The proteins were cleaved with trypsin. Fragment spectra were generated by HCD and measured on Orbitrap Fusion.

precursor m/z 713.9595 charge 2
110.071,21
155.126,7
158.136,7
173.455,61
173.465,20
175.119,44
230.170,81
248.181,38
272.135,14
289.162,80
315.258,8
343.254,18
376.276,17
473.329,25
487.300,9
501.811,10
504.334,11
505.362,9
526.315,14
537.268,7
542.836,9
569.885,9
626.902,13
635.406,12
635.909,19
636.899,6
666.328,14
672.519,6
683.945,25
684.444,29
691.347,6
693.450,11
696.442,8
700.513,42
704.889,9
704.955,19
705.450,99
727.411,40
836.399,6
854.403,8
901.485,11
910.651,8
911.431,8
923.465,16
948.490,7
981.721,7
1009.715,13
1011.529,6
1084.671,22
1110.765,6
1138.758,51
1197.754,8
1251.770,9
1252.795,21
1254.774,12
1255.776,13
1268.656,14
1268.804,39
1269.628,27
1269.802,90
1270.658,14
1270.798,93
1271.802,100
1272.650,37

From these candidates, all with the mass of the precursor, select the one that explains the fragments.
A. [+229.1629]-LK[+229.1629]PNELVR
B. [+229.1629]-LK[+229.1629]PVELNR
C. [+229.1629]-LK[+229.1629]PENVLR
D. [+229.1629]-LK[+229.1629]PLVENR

Candidate D: [+229.1629]-LK[+229.1629]PLVENR.

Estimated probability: 0.98
Fragment assignments:
175.12 → y1
230.17 → cleaved tag
272.14 → y2-NH3
289.16 → y2
315.26 → a1
343.25 → b1
505.36 → b5^2
542.84 → y7^2
569.89 → b6^2
626.90 → b7^2
672.52 → a2
700.51 → b2
704.96 → p-H2O^2
705.45 → p-NH3^2
727.41 → y6
910.65 → b4
981.72 → a5
1009.72 → b5
1084.67 → y7
1110.77 → a6
1138.76 → b6
1252.80 → b7